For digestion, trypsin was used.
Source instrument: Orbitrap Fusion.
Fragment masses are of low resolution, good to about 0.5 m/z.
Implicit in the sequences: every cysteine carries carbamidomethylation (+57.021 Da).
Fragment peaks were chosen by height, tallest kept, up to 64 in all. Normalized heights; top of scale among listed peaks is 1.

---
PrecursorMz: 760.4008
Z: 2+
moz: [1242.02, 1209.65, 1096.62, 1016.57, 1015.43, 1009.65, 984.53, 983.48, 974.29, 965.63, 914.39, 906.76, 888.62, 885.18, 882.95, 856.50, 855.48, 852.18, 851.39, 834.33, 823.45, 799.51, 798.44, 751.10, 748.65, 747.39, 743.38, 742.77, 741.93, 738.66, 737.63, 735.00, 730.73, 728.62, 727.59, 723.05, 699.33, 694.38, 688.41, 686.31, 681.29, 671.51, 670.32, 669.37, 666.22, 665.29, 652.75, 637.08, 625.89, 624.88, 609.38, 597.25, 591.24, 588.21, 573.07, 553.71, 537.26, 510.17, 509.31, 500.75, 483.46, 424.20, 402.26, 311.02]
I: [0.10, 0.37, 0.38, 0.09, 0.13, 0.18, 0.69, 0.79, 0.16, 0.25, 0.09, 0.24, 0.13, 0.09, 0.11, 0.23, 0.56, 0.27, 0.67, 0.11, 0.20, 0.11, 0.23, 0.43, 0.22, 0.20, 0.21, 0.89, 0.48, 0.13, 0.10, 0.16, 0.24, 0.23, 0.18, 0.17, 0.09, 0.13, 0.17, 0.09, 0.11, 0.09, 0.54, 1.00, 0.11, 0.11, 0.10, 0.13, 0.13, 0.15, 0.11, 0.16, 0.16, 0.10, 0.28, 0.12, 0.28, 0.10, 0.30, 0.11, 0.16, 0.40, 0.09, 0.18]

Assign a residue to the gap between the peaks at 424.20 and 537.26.
The step is 113.06; leucine or isoleucine (L/I) has residue mass 113.08 and matches it.

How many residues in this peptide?
13 residues.

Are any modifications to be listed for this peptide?
Yes, it is modified: oxidation on M2.

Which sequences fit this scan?
YM(+15.99)LIQGEPGQVIR
Probability correct: 0.99

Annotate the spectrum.
y6 669.37, y7 +E 798.44, y8 +G 855.48, y9 +Q 983.48, y10 +I 1096.62, y11 +L 1209.65, b2 +YM(+15.99) 311.02, b3 +L 424.20, b4 +I 537.26, b5 +Q 665.29, b7 +GE 851.39, b7-NH3 834.33, a4 509.31, a6 694.38, p-H2O²⁺ 751.10, y6 iso1 670.32, y7 iso1 799.51, y8 iso1 856.50

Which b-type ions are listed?
b2, b3, b4, b5 and b7.

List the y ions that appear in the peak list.
y6, y7, y8, y9, y10 and y11.